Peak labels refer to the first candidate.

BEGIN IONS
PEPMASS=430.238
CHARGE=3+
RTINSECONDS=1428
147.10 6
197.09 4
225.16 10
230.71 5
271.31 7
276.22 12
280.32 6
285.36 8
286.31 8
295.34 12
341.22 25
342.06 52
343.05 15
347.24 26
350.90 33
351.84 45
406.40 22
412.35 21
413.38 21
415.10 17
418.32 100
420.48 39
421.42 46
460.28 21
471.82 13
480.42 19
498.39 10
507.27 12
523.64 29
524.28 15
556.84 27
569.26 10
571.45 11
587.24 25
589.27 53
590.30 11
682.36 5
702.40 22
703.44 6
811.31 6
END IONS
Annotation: 147.10 -> y1 +K, 276.22 -> y2 +E, 347.24 -> y3 +A, 460.28 -> y4 +L, 230.71 -> y4(2+), 589.27 -> y5 +E, 295.34 -> y5(2+), 702.40 -> y6 +L, 351.84 -> y6(2+), 480.42 -> y9(2+) +GSI, 523.64 -> y10(2+) +S, 587.24 -> b6, 350.90 -> b7(2+) +L, 415.10 -> b8(2+) +E, 507.27 -> b10(2+) +LA, 225.16 -> b2-H2O, 569.26 -> b6-H2O, 285.36 -> b6-H2O(2+), 682.36 -> b7-H2O, 342.06 -> b7-H2O(2+), 811.31 -> b8-H2O, 406.40 -> b8-H2O(2+), 498.39 -> b10-H2O(2+), 590.30 -> y5 M+1, 703.44 -> y6 M+1
Matches:
1) ELSGSILELAEK: 99%
Modifications: none; Molecular formula: C56H97N13O21; Intensity explained: 57%; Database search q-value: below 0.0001

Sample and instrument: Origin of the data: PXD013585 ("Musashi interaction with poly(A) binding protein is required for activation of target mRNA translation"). Organism of origin: Xenopus laevis. Protease for the digest: trypsin. The mass spectrometer used for acquisition was LTQ Orbitrap Velos. Fragment m/z values are accurate only to about 0.5.